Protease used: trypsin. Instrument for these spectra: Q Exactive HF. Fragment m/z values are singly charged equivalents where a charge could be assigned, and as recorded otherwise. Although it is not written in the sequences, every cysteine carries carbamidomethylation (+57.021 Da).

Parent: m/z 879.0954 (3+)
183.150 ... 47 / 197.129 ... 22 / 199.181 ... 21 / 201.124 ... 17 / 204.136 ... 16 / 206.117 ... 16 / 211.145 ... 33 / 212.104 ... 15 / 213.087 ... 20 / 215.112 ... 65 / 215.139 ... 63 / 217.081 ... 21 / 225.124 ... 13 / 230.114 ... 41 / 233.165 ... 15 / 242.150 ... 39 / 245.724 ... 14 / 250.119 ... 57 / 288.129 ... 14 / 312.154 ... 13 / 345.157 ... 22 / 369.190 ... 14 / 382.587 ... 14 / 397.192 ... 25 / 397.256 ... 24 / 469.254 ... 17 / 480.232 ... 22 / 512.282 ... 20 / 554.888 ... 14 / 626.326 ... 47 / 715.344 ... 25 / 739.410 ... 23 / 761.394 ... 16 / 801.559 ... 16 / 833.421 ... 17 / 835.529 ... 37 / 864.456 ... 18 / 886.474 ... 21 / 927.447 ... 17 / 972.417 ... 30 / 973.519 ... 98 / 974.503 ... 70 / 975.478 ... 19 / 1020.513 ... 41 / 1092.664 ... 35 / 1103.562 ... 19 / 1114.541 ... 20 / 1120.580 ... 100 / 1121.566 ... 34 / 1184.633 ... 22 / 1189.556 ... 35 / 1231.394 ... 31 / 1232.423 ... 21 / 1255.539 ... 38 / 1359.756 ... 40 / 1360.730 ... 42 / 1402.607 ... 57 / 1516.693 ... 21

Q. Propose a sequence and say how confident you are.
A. LQQGYDHSYYFIFSFINDHIK
Confidence in the match: confident

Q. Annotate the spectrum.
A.
397.256: y3
512.282: y4
626.326: y5
739.410: y6
886.474: y7
973.519: y8
1120.580: y9
242.150: b2
1255.539: b10
1402.607: b11
1103.562: y9-NH3
225.124: b2-NH3